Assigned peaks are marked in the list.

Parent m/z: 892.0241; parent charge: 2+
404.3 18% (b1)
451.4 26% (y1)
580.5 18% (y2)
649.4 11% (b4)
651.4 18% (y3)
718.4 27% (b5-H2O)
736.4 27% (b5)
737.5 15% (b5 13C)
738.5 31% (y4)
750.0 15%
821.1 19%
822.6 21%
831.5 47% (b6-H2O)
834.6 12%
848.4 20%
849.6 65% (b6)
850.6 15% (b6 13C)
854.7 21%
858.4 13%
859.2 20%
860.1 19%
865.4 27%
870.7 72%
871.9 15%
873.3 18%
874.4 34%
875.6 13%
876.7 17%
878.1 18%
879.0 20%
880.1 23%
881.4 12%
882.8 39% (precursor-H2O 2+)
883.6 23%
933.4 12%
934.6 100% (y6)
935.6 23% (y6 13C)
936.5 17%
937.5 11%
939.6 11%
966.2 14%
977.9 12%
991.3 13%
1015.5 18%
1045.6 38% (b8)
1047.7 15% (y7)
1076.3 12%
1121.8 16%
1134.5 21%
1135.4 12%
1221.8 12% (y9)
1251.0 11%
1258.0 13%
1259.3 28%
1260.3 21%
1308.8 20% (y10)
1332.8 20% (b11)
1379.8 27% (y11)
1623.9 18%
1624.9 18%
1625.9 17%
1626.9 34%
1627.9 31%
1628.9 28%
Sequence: (+304.21)-VASSSLPVSAEK(+304.21)
How sure: very strong, 99%
Modifications: a TMTpro tag on the N-terminus and a TMTpro tag on K12; Elemental formula: C66[13C]14H137N15[15N]4O25; Mass error: -2.7 ppm; Matched intensity: 42%; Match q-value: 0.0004; Order taken from the database: P7-V8

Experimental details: The sample is from Homo sapiens. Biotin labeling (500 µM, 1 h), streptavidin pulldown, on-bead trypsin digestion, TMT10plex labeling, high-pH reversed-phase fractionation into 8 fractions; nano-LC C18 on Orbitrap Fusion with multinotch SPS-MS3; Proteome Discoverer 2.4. Sample conditions: strain: HEK293A; material: cells; extract: streptavidin pulldown of biotinylated proteins; multiplexed conditions: Galphaq(Q209L)-TurboID, Galphaq(wild type)-TurboID, TurboID-CaaX control. Proteins were proteolysed with trypsin. MS/MS on Orbitrap Fusion, fragmentation by CID. Fragment m/z values are accurate only to about 0.5.